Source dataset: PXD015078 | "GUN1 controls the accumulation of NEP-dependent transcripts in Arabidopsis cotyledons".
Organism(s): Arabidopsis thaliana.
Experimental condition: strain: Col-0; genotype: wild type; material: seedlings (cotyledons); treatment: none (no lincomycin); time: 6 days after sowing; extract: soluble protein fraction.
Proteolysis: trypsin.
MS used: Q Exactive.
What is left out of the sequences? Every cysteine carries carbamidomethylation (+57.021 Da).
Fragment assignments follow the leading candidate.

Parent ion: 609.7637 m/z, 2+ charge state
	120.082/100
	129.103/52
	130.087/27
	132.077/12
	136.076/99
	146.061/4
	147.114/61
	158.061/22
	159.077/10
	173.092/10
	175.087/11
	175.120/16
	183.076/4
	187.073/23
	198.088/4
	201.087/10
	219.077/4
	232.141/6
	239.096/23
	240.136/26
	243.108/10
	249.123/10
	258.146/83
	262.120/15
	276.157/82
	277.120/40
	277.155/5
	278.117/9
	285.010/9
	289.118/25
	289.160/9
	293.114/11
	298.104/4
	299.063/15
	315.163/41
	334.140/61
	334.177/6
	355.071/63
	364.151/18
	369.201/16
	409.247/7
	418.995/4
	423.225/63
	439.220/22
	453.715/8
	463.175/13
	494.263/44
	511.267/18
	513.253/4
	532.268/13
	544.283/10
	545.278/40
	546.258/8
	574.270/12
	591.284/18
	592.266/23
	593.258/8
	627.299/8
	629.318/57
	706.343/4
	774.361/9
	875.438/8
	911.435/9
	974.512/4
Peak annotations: 175.120 (y1 +R); 289.160 (y2 +N); 513.253 (y4 +SH); 627.299 (y5 +N); 774.361 (y6 +F); 201.087 (b2 +EA); 183.076 (b2-18); 298.104 (b3-18); 173.092 (a2); 120.082 (F immonium)
First choice: EADEFNSHNR (90%)
Mods: none; Molecular formula: C49H71N17O20; Precursor error: +5.5 ppm; Intensity explained: 12%; Residues whose order the peaks leave open: E1-A2, D3-E4, S7-H8